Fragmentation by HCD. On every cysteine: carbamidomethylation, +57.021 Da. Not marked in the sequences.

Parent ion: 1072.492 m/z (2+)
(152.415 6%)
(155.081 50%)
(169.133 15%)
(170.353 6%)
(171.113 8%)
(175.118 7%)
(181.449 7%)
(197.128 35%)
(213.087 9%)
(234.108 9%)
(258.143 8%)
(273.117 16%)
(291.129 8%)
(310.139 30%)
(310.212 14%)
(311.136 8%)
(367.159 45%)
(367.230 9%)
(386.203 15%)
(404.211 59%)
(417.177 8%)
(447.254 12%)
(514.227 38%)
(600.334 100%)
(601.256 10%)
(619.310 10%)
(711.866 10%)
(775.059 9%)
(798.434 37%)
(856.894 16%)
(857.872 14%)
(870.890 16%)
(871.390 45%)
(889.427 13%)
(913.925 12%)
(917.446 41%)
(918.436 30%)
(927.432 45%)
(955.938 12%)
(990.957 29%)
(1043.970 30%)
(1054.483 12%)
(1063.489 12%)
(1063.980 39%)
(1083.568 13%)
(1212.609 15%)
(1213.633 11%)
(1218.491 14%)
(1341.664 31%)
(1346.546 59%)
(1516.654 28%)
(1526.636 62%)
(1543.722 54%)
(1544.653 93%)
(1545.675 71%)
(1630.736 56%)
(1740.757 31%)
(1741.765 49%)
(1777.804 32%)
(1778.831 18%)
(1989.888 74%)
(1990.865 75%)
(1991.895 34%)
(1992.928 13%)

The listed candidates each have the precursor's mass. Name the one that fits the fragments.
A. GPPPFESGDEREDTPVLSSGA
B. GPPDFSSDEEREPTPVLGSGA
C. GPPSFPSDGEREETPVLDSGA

The answer is B, GPPDFSSDEEREPTPVLGSGA. Totals of matched b and y ions: 5 for A, 24 for B and 5 for C.

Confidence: confident
Peak labels: b2 = 155.081 | internal PV-28 = 169.133 | internal LG = 171.113 | internal PV = 197.128 | internal PD = 213.087 | y3 = 234.108 | internal LGS = 258.143 | y4-18 = 273.117 | y4 = 291.129 | internal PPD = 310.139 | internal PVL = 310.212 | b4 = 367.159 | internal PVLG = 367.230 | y5-18 = 386.203 | y5 = 404.211 | b5 = 514.227 | y7 = 600.334 | b6 = 601.256 | y9 = 798.434 | b16^2+ = 870.890 | y17^2+ = 889.427 | b17-18^2+ = 918.436 | b17^2+ = 927.432 | b18^2+ = 955.938 | b19-17^2+ = 990.957 | y20^2+ = 1043.970 | prec-18^2+ = 1063.489 | prec-17^2+ = 1063.980 | y11 = 1083.568 | y12 = 1212.609 | y13 = 1341.664 | b12 = 1346.546 | a14 = 1516.654 | b14-18 = 1526.636 | y15 = 1543.722 | b14 = 1544.653 | y16 = 1630.736 | b16 = 1740.757 | b16 isotope = 1741.765 | y17 = 1777.804 | y19 = 1989.888